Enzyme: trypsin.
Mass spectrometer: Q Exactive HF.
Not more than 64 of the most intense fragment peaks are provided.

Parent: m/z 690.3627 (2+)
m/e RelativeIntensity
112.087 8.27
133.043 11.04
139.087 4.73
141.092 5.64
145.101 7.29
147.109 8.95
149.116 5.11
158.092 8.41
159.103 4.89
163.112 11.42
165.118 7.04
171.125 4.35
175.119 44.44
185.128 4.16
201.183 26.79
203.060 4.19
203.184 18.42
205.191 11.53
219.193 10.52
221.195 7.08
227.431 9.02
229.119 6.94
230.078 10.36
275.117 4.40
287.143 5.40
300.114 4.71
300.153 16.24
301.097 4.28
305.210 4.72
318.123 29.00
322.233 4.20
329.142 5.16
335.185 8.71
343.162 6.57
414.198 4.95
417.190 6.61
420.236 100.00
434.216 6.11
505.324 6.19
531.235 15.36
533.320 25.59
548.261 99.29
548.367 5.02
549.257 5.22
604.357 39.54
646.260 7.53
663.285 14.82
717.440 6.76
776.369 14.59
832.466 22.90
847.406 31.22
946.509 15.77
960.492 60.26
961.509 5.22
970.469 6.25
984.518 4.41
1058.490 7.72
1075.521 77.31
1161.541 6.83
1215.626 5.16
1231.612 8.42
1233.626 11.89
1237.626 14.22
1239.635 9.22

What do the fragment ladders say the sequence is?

At charge 2+, a precursor m/z of 690.3627 gives a neutral mass of 1378.711 Da.

The y ions, taken from the C-terminus, build up from water plus a proton (19.018):
y1 175.119: +156.101 = R
y3 434.216: +259.097 = a gap, perhaps C(+57.02) + V, or M + Q
y4 548.261: +114.045 = N
y5 663.285: +115.024 = D
y6 776.369: +113.084 = L/I
y7 847.406: +71.037 = A
y8 960.492: +113.086 = L/I
Spacing between the final y ion and MH+: 419.23 = D with the terminal +304.21

b ladder from the N-terminus, baseline proton = 1.007:
b1 420.236: +419.229 = D with the terminal +304.21
b2 533.320: +113.084 = L/I
b3 604.357: +71.037 = A
b4 717.440: +113.083 = L/I
b5 832.466: +115.026 = D
b6 946.509: +114.043 = N
What is left from the last b ion to MH+ less water: 415.20 = an unresolved gap

Partial sequence: (+304.21)-DLALDN[259.097 Da]R. L = Leu or Ile.

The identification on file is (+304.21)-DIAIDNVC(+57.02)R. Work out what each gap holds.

VC(+57.02) accounts for the 259.097 gap (calc. 259.099).
Total: 1378.718 Da calculated, 1378.711 Da from the precursor.

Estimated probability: 99%
Peaks accounted for: y1 = 175.119, y3 = 434.216, y4 = 548.261, y5 = 663.285, y6 = 776.369, y7 = 847.406, y8 = 960.492, b1 = 420.236, b2 = 533.320, b3 = 604.357, b4 = 717.440, b5 = 832.466, b6 = 946.509, y1-NH3 = 158.092, y2-NH3 = 318.123, y3-NH3 = 417.190, y4-NH3 = 531.235, y5-NH3 = 646.260, a2 = 505.324, internal IA = 185.128, internal ID = 229.119, internal DN = 230.078, internal AID = 300.153, internal DNV = 329.142, internal IDN = 343.162, internal AIDN = 414.198, immonium R-NH3 = 112.087, immonium C(cam) = 133.043, intact tag = 305.210